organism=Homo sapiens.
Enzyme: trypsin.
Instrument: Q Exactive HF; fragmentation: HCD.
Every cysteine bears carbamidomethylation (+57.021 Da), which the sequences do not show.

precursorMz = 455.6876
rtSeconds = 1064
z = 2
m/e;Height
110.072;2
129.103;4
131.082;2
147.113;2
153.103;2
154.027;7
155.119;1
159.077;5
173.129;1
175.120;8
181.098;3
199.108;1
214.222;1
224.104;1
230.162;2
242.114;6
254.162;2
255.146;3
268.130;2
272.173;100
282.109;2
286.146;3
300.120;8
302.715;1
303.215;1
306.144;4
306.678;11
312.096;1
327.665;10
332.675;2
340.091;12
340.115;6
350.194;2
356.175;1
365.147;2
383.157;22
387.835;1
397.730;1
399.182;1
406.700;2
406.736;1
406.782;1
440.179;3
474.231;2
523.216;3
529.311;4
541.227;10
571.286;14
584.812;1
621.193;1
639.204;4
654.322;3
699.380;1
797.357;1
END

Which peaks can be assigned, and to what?
131.082 → a2
159.077 → b2
175.120 → y1
242.114 → b3-H3PO4
254.162 → y2-H2O
255.146 → y2-NH3
272.173 → y2
282.109 → internal-PSD-H2O
286.146 → y5²⁺
300.120 → internal-PSD
312.096 → a3
327.665 → y6-H3PO4²⁺
340.091 → b3
356.175 → y7-H3PO4²⁺
406.700 → precursor-H3PO4²⁺
474.231 → y4
541.227 → b6-H3PO4
571.286 → y5
621.193 → b6-H2O
639.204 → b6
654.322 → y6-H3PO4

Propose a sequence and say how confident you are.
TGT[Phospho]PSDPR (prob. 0.99)